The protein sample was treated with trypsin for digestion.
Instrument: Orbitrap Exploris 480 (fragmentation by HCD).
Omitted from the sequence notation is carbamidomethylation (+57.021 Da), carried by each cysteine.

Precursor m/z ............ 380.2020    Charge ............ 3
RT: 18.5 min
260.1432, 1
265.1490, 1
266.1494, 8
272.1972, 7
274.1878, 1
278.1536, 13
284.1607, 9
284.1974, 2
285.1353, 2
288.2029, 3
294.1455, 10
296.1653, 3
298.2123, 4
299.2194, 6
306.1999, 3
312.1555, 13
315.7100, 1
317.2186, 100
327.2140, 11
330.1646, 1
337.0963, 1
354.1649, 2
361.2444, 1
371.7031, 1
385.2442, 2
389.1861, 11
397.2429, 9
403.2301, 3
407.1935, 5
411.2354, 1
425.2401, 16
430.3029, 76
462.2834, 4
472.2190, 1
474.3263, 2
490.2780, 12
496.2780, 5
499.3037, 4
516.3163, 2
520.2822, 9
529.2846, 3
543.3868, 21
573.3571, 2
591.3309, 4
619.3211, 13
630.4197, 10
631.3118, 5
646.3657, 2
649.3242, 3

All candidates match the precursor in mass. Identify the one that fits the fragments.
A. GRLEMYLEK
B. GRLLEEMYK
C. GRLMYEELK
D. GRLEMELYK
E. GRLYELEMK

E, peptide GRLYELEMK.

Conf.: near certain
Explained peaks:
260.14 → y_2-H2O+
278.15 → y_2+
299.22 → a_3+
327.21 → b_3+
389.19 → y_3-H2O+
407.19 → y_3+
462.28 → a_4+
490.28 → b_4+
520.28 → y_4+
619.32 → b_5+
631.31 → y_5-H2O+
649.32 → y_5+